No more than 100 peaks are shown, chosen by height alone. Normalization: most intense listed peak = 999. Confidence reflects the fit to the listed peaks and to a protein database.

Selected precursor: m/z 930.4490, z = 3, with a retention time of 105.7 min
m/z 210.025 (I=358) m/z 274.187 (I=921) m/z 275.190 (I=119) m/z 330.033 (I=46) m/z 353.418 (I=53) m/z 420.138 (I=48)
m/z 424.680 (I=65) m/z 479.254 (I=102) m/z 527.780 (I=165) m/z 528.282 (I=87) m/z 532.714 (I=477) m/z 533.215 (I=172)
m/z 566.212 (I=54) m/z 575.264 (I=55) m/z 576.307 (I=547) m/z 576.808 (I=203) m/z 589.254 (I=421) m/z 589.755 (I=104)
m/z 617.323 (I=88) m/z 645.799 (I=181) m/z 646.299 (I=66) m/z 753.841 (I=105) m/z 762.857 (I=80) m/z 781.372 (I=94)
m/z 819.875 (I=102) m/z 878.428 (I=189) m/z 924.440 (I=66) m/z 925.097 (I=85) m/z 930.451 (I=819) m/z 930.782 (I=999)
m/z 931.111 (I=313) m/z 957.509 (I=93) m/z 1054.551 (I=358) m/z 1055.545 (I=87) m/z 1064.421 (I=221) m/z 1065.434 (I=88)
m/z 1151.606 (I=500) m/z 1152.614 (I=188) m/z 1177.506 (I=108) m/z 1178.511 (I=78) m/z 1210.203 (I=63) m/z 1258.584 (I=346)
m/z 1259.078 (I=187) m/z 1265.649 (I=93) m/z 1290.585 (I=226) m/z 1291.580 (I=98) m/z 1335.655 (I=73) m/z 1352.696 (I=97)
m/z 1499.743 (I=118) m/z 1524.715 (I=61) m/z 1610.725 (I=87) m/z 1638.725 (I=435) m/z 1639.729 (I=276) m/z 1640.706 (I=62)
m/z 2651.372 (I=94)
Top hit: C[+39.9949]HREPNATDLLFSNPPPKDEVDVR
Certainty: 0.70
Observed mass: 2788.325 Da
Peak annotations:
274.187  y2+
617.323  y5+
957.509  y8+
479.254  y8++
1054.551  y9+
527.780  y9++
1151.606  y10+
576.307  y10++
1265.649  y11+
1352.696  y12+
1499.743  y13+
566.212  b4+
424.680  b7++
1064.421  b9+
532.714  b9++
1177.506  b10+
589.254  b10++
1290.585  b11+
645.799  b11++
1524.715  b13+
762.857  b13++
1638.725  b14+
819.875  b14++
1258.584  b22++
1335.655  y12-NH3+
420.138  b3-NH3+
753.841  b13-H2O++
924.440  precursor-H2O+++
930.451  precursor+++
275.190  y2+ 13C
528.282  y9++ 13C
533.215  b9++ 13C
576.808  y10++ 13C
589.755  b10++ 13C
646.299  b11++ 13C
930.782  precursor+++ 13C
931.111  precursor+++ 13C2
1055.545  y9+ 13C
1065.434  b9+ 13C
1152.614  y10+ 13C
1178.511  b10+ 13C
1259.078  b22++ 13C
1291.580  b11+ 13C
1639.729  b14+ 13C

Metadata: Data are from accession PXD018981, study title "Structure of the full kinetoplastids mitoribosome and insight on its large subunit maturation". The study's record names Leishmania tarentolae and Trypanosoma cruzi cruzi. Peptides were produced with trypsin as the protease. The mass spectrometer was Q Exactive.